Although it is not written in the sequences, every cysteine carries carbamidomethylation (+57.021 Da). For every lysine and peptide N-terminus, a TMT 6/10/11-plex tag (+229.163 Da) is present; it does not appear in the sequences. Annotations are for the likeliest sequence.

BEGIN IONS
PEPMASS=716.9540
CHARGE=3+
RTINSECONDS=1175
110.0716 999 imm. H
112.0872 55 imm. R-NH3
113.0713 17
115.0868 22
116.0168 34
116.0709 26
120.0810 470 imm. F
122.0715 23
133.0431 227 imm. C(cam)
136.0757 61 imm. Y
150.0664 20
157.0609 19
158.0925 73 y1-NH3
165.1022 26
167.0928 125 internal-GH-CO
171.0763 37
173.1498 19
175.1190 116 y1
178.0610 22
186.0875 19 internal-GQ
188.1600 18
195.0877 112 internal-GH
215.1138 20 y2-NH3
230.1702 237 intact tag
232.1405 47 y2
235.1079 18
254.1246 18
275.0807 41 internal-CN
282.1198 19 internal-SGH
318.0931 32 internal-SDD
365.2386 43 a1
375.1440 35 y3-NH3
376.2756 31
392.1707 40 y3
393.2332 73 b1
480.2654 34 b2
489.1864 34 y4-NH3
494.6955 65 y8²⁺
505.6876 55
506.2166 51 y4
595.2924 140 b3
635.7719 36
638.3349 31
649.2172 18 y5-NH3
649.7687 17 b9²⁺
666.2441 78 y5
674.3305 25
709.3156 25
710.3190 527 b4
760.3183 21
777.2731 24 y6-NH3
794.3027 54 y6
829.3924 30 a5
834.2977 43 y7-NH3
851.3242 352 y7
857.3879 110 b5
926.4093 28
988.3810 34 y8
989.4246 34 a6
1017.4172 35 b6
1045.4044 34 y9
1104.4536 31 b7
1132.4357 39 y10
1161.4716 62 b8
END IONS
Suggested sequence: YSDDFCSGHGQCNCGR
Assignment confidence: 99%
Share of listed intensity explained: 89%
Bond coverage: 15 of 15
Source protein: Integrin beta-like protein 1 (ITGBL1, O95965)
Protein's organism: Homo sapiens
Measured neutral mass: 2147.840 Da
Order not fixed by the main ion series: none

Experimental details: This sample is of Homo sapiens origin. Sample details: run type: fraction series; material: corneal stroma tissue (surgical lenticule); clinical group: myopia; tmt channels: low myopia (3 pools) and high myopia (3 pools); fraction: fraction 2. The protein sample was treated with trypsin for digestion. Instrument = Q Exactive; fragmentation = HCD.